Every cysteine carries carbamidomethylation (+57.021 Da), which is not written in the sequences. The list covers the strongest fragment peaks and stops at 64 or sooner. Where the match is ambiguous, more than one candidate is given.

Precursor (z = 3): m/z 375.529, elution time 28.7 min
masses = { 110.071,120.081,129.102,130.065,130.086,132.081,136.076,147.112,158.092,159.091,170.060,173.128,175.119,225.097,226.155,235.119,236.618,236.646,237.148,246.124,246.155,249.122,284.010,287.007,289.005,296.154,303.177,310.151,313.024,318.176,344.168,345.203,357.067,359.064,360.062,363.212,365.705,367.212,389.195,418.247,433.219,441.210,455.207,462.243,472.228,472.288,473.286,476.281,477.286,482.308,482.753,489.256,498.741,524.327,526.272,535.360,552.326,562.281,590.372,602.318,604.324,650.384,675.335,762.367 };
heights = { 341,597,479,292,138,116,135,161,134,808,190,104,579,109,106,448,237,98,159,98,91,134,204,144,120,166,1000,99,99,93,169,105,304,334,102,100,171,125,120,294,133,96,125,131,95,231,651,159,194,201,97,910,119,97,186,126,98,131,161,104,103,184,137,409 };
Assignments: {"y1+ +R": 175.119, "y2+ +A": 246.155, "y3+ +G": 303.177, "y4+ +W": 489.256, "y5+ +W": 675.335, "y6+ +S": 762.367, "y8++ +PH": 498.741, "b2+ +KP": 226.155, "b3+ +H": 363.212, "y1-NH3+": 158.092, "y4-NH3+": 472.228, "y4-NH3++": 236.618, "y7-H2O++": 441.210, "b3-H2O+": 345.203, "b4-NH3+": 433.219, "b5-NH3++": 310.151, "imm(H)": 110.071, "imm(W)": 159.091}
ID: KPHSWWGAR
Confidence in the match: 99%
PTMs: none
Elemental formula: C53H73N17O11
Matched intensity: 39%
Measured neutral mass: 1123.565 Da
Residues the ladder does not order: none

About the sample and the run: Sample from Homo sapiens. The proteins had been digested by trypsin. Frag. method: HCD.